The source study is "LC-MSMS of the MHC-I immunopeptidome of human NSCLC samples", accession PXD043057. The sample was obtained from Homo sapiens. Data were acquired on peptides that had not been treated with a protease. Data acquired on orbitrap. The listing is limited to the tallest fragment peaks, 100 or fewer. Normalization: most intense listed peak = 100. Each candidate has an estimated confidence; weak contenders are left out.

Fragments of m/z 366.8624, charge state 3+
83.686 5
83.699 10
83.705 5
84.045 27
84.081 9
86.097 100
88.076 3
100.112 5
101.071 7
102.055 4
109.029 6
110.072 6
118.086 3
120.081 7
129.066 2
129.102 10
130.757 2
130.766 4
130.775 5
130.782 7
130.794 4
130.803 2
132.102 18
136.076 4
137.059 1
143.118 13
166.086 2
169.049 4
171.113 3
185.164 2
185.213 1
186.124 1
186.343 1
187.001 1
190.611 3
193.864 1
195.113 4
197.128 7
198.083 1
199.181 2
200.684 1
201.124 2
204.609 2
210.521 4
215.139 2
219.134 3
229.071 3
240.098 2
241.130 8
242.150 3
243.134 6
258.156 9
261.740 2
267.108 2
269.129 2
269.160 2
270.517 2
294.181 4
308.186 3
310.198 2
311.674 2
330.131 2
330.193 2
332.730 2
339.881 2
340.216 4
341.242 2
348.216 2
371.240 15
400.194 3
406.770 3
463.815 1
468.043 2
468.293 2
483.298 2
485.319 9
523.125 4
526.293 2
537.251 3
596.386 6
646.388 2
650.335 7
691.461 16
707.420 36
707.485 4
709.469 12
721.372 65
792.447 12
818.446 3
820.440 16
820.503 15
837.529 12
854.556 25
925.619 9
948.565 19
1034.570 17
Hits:
1) NRHEIAVM[Oxidation]L [99%]
Elemental formula: C46H79N15O14S | Cleavages seen: 6 of 8 | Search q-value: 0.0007 | Protein: 26S proteasome non-ATPase regulatory subunit 10 (PSMD10, O75832) | Taxon: Homo sapiens
Fragment assignments:
  84.045 imm. E-18
  86.097 imm. L/I
  102.055 imm. E
  110.072 imm. H
  132.102 y1
  204.609 b3^2
  215.139 y2-64
  269.129 b4^2
  537.251 b4
  650.335 b5
  721.372 b6
  792.447 a7
  820.440 b7
Probable second peptide in the scan: TRIPKIQQL (3+), giving b2 258.156, b3 371.240, b4 468.293, b5 596.386, b6 709.469, b7 837.529